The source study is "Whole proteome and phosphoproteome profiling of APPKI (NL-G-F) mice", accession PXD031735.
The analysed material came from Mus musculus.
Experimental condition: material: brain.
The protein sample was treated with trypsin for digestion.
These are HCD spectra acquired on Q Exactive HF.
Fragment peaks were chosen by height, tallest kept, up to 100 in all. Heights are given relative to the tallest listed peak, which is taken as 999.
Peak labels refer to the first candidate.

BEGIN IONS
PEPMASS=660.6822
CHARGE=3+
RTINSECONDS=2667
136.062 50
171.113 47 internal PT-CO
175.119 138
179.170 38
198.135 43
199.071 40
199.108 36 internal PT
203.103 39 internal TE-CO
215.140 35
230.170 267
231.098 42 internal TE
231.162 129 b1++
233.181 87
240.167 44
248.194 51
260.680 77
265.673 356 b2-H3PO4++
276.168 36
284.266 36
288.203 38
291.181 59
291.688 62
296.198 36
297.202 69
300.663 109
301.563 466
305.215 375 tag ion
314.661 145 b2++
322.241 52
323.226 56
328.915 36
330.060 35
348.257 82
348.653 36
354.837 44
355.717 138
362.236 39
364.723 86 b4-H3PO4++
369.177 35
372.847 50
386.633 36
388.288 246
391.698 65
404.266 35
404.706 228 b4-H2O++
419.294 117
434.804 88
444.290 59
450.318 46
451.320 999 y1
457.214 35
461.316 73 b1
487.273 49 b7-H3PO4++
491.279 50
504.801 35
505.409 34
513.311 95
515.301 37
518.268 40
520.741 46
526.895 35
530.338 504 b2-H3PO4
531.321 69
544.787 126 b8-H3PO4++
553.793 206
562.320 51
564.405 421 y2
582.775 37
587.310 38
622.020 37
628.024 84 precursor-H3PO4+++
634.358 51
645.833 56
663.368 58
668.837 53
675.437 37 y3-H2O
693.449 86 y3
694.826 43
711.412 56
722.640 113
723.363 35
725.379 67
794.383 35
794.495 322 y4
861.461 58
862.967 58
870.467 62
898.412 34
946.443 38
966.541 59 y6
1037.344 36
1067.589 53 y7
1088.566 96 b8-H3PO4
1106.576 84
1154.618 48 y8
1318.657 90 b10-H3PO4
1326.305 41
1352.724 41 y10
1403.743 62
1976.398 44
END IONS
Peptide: (tmtpro)-RS(ph)PTSTGDTELK(tmtpro), 0.99
Formula: C68[13C]14H141N18[15N]4O31P
Calculated mass: 1979.0222 Da
Precursor error: +1.3 ppm
Bonds covered: 9 of 11
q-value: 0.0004
Species: Mus musculus
Measured neutral mass: 1979.025 Da